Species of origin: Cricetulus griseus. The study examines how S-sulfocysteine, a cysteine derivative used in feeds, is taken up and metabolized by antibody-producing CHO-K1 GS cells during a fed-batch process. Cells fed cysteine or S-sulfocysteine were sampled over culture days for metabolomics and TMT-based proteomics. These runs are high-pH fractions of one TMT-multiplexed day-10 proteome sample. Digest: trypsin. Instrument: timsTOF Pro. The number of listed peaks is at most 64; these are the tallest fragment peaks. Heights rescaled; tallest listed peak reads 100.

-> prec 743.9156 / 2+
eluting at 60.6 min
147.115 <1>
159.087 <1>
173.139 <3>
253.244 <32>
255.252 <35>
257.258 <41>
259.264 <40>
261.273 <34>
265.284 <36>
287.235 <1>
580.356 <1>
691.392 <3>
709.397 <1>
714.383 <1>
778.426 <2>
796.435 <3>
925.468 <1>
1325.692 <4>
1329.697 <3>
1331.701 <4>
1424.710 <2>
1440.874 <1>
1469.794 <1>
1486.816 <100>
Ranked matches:
- (tmtpro)-GSIESEEK(tmtpro), probability 0.90
Molecular formula: C51[13C]14H109N11[15N]4O23 | Mass error: -0.4 ppm | Matched intensity: 32% | Backbone bonds with an ion: 4 of 7 | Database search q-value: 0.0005 | Protein match: Arginyl-tRNA--protein transferase 1 (Ate1, A0A8C2MA08) | Residues: 149-156 | Observed mass: 1485.817 Da | Order not shown by the fragments: G1-I3, E7-K8
Annotated peaks: y2 +EK(tmtpro) at 580.36, y3 +E at 709.40, y4 +S at 796.44, y5 +E at 925.47, b4 at 691.39, b5 +S at 778.43, p at 1486.82